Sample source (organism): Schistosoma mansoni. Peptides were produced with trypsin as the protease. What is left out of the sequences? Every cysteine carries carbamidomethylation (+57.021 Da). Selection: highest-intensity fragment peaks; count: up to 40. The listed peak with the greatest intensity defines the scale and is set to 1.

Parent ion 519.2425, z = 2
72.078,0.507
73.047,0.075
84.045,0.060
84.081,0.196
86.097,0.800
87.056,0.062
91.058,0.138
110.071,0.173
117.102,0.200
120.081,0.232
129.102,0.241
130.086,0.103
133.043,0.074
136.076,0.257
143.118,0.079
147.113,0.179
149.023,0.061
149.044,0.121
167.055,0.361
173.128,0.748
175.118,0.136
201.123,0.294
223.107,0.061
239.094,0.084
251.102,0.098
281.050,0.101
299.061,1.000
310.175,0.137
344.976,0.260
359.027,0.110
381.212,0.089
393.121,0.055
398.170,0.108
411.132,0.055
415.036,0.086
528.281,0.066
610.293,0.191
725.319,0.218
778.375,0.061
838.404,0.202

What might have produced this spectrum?
VCSYFAYK
Reliability: 0.99
Lower-ranked matches: -

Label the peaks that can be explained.
136.076 (imm. Y), 129.102 (y1-H2O), 120.081 (imm. F), 84.081 (imm. K-NH3), 147.113 (y1), 310.175 (y2), 398.170 (internal SYF), 130.086 (y1-NH3), 381.212 (y3), 133.043 (imm. C(cam)), 528.281 (y4), 778.375 (y6), 411.132 (internal CSY), 393.121 (internal CSY-H2O)

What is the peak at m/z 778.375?
The ion y6 gives the peak at m/z 778.375; it corresponds to the last 6 residues (SYFAYK), charge 1+.